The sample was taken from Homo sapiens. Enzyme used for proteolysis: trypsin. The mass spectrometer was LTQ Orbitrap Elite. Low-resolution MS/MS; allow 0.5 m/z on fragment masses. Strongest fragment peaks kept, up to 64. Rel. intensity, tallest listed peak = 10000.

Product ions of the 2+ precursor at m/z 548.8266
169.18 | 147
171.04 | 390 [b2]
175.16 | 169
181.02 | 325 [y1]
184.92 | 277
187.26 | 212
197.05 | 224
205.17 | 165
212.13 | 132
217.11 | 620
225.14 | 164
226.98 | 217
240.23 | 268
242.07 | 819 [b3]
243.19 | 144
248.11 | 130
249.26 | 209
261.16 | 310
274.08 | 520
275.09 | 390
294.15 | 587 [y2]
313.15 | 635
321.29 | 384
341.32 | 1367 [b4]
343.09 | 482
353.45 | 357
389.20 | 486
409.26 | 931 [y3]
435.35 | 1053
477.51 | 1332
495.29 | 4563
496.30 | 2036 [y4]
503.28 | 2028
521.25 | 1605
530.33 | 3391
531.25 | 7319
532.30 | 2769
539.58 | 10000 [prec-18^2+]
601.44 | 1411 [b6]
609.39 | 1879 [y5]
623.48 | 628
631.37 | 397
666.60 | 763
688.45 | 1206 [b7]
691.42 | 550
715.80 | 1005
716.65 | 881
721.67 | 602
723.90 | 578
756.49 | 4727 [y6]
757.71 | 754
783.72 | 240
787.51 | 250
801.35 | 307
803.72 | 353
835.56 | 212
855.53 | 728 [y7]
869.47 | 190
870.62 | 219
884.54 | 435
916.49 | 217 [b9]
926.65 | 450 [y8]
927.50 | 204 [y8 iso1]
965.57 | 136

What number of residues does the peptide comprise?
Residues: 10.

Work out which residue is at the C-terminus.
Arginine (R)

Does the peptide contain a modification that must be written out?
Yes, record a heavy SILAC label on R10.

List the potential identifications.
* GLAVFISDIR[Label:13C(6)] - high